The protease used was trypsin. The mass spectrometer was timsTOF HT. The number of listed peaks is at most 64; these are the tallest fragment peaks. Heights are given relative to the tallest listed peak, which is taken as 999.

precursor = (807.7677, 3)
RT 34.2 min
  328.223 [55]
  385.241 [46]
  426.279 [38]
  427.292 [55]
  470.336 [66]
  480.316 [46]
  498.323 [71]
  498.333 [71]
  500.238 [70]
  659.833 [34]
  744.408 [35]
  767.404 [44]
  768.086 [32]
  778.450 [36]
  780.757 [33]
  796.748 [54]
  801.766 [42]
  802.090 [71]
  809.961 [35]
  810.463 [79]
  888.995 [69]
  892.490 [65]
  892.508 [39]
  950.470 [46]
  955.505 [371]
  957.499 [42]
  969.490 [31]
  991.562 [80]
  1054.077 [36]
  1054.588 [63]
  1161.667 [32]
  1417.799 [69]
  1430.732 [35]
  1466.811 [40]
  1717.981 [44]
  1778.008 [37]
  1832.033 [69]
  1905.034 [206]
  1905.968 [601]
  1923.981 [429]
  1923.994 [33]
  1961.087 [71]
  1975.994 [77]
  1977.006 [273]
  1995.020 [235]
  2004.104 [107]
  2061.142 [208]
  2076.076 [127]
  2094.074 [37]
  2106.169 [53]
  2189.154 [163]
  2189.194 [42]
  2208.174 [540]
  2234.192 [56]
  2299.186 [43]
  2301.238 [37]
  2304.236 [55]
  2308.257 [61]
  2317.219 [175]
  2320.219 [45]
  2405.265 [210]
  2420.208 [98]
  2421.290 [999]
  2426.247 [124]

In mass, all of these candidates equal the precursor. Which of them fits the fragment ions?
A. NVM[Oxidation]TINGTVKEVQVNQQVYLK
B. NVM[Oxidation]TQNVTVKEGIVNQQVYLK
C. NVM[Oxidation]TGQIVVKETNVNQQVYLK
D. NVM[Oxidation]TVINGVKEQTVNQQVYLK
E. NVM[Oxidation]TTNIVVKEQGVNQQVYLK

B.

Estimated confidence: 0.99
Ion assignments:
2421.290: precursor
2208.174: y19
2061.142: y18
991.562: y8
802.090: precursor-NH3+++
1832.033: y16
892.490: y7
1717.981: y15
801.766: precursor-H2O+++
778.450: y6
809.961: y14++
1430.732: b13
1161.667: y10